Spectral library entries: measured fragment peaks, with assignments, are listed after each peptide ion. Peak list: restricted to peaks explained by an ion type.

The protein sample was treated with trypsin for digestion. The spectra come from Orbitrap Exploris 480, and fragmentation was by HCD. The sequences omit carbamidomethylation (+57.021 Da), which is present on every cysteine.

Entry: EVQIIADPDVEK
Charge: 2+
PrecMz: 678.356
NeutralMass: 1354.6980
#m/z (Th)	abundance	assignment
129.102	45.8	y1-H2O
130.086	13.5	y1-NH3
147.113	50.6	y1
201.122	38.3	a2
211.107	20.1	b2-H2O
229.118	10.8	b2
276.156	13.5	y2
339.166	57.7	b3-H2O
357.177	44.1	b3
375.227	13.2	y3
441.200	12.4	int. PDVE
452.250	9.0	b4-H2O
555.291	7.8	y10-H2O++
587.304	100.0	y5
702.335	18.2	y6
773.367	44.6	y7
886.451	50.2	y8
999.539	26.2	y9
Conf.: secure

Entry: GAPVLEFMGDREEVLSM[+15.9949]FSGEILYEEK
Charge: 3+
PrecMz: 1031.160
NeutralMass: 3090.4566
#m/z (Th)	abundance	assignment
120.081	36.1	immonium F
129.102	34.5	y1-H2O
130.086	14.1	y1-NH3
136.076	31.4	immonium Y
147.113	25.9	y1
169.097	13.8	int. AP
169.134	100.0	int. PV-CO
197.129	70.3	int. PV
226.119	41.3	b3
258.145	17.7	y2-H2O
276.157	30.4	y2
297.193	16.6	a4
310.212	21.4	int. PVL
325.187	24.9	b4
387.188	28.6	y3-H2O
405.202	19.3	y3
410.278	14.8	a5
438.272	18.9	b5
439.257	22.6	int. PVLE
568.260	73.7	y4
681.345	38.8	y5
794.435	21.5	y6
980.494	40.1	y8
1067.524	51.7	y9
1214.595	42.8	y10
1263.072	14.1	y21++
1384.156	18.3	y23++
1384.662	39.3	y12-CH4SO
1431.651	19.2	b13
1433.700	18.7	y24++
1448.665	18.5	y12
1530.747	24.7	b14
Conf.: secure